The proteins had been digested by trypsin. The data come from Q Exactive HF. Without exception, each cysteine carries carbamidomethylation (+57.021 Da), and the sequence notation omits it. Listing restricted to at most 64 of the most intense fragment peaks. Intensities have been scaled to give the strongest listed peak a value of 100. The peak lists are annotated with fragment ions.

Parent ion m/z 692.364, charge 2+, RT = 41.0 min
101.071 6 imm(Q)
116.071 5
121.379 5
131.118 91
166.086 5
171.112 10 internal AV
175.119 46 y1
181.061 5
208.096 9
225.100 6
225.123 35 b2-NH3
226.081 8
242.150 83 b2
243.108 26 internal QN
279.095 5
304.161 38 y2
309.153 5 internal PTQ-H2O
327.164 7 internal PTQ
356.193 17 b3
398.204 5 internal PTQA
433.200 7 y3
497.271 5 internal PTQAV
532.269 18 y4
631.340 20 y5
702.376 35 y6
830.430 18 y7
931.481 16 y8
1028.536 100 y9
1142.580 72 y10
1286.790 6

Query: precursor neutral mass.
Subtract 1.00728 from the m/z and multiply the result by 2: 1382.713 Da.

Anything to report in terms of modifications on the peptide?
None.

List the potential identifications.
IQNPTQAVVEER
Estimated confidence: 0.99
Alternatives: none close

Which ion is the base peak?
That peak, m/z 1028.536, is y9: the last 9 residues (PTQAVVEER), charge 1+.

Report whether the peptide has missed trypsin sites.
No missed cleavages.

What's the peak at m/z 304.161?
m/z 304.161 = y2; the last 2 residues (ER), charge 1+.